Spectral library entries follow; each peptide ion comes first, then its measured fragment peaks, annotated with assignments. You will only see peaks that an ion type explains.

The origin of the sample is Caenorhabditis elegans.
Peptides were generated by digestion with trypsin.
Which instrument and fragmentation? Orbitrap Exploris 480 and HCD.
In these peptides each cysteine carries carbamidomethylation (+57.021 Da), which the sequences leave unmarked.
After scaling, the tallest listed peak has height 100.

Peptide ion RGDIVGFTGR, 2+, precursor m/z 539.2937
120.080=12 = immonium F,
157.107=11 = y1-H2O,
158.091=15 = y1-NH3,
175.118=26 = y1,
215.113=10 = y2-NH3,
232.138=6 = y2,
316.160=8 = y3-NH3,
329.151=35 = b3,
442.242=4 = b4,
530.281=12 = parent-H2O 2+,
530.778=100 = parent-NH3 2+,
537.277=9 = y5,
598.326=10 = b6,
636.343=9 = y6,
717.396=5 = a7,
745.398=15 = b7,
749.427=36 = y7,
818.444=4 = a8,
846.445=10 = b8,
864.450=5 = y8,
903.462=8 = b9,
921.470=25 = y9
Conf.: near certain

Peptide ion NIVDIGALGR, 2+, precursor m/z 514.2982
175.118=3 = y1,
200.138=100 = a2,
228.133=32 = b2,
232.138=3 = y2,
327.201=7 = b3,
328.195=3 = y3-NH3,
345.221=2 = y3,
416.258=4 = y4,
442.229=5 = b4,
473.280=23 = y5,
586.365=30 = y6,
684.361=2 = y7-NH3,
701.391=45 = y7,
800.457=81 = y8
Conf.: near certain

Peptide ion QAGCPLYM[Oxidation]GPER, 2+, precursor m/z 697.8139
133.043=16 = immonium C(cam),
172.107=18 = a2,
175.118=10 = y1,
182.091=11 = b2-H2O,
183.075=7 = b2-NH3,
200.102=25 = b2,
239.113=5 = b3-H2O,
240.095=5 = b3-NH3,
257.123=49 = b3,
399.141=12 = b4-H2O,
400.127=16 = b4-NH3,
417.153=11 = b4,
457.738=4 = y8-CH4SO 2+,
458.234=23 = y4,
489.736=32 = y8 2+,
541.271=5 = y5-CH4SO,
605.267=16 = y5,
610.263=6 = b6-NH3,
688.804=66 = parent-H2O 2+,
704.331=12 = y6-CH4SO,
768.328=34 = y6,
817.412=6 = y7-CH4SO,
881.415=9 = y7,
914.466=52 = y8-CH4SO,
978.466=100 = y8,
1131.515=19 = y10-CH4SO,
1138.500=7 = y9,
1195.525=25 = y10,
1266.551=6 = y11
Conf.: near certain

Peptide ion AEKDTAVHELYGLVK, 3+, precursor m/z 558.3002
129.102=100 = y1-H2O,
130.086=38 = y1-NH3,
136.076=21 = immonium Y,
147.112=58 = y1,
173.091=44 = a2,
201.086=16 = b2,
246.182=22 = y2,
334.177=7 = LYG internal,
416.287=7 = y4,
426.715=16 = b8 2+,
444.205=7 = b4,
479.771=36 = y8 2+,
491.238=18 = b9 2+,
529.302=14 = y9 2+,
579.352=15 = y5,
598.292=7 = b6-H2O,
615.350=10 = y11 2+,
657.826=17 = b12 2+,
672.868=17 = y12 2+,
673.367=21 = y12 2+ iso1,
692.432=15 = y6,
715.360=20 = b7,
736.901=34 = y13 2+,
821.485=30 = y7,
958.545=11 = y8
Conf.: near certain